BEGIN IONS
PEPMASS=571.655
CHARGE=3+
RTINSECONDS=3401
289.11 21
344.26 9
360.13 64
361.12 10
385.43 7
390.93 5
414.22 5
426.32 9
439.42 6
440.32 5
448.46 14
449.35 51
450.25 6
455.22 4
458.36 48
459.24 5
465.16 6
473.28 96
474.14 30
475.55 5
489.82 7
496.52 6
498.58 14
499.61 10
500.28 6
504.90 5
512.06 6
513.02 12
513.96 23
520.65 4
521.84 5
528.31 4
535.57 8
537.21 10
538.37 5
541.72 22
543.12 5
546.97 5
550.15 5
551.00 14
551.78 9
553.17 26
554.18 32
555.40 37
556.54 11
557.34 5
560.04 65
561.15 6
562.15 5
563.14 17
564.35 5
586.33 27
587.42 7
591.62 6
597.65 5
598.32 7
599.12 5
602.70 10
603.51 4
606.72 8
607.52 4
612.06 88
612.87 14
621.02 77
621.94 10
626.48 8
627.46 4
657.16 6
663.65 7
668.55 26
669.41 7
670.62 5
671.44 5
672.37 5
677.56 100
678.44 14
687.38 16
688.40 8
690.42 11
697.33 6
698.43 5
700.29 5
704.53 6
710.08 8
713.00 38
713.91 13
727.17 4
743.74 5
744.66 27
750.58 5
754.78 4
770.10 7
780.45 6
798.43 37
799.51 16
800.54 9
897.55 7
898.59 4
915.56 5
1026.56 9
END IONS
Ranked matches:
* YIHVIATPMTLIANR [99%]
Modified residues: none | Monoisotopic mass: 1711.9443 Da | Intensity explained: 54% | Bonds covered: 9 of 14 | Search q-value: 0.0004
Fragment assignments: [(677.56, "b12^2"), (473.28, "y4"), (612.06, "b11-H2O^2"), (621.02, "b11^2"), (360.13, "y3"), (458.36, "y8^2"), (713.00, "b13^2"), (555.40, "b10-H2O^2"), (798.43, "b7"), (474.14, "y4 isotope"), (586.33, "y5"), (668.55, "b12-H2O^2"), (513.96, "b9^2"), (289.11, "y2"), (687.38, "y6"), (799.51, "b7 isotope"), (448.46, "b8^2"), (361.12, "y3 isotope"), (344.26, "y6^2"), (1026.56, "b9"), (688.40, "y6 isotope"), (587.42, "y5 isotope"), (697.33, "b6"), (780.45, "b7-H2O"), (414.22, "b3"), (915.56, "y8"), (455.22, "y4-H2O")]

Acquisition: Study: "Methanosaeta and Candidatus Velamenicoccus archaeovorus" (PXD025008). Conditions of this sample: run type: fraction series; organism: Methanosaeta and Candidatus Velamenicoccus archaeovorus (enrichment culture); material: cells; medium: methanogenic medium with limonene as carbon source; fraction: gel slice 01. The digesting enzyme was trypsin. Peptides were fragmented with CID and the spectra were recorded on LTQ Orbitrap Velos. Low-resolution MS/MS; allow 0.5 m/z on fragment masses.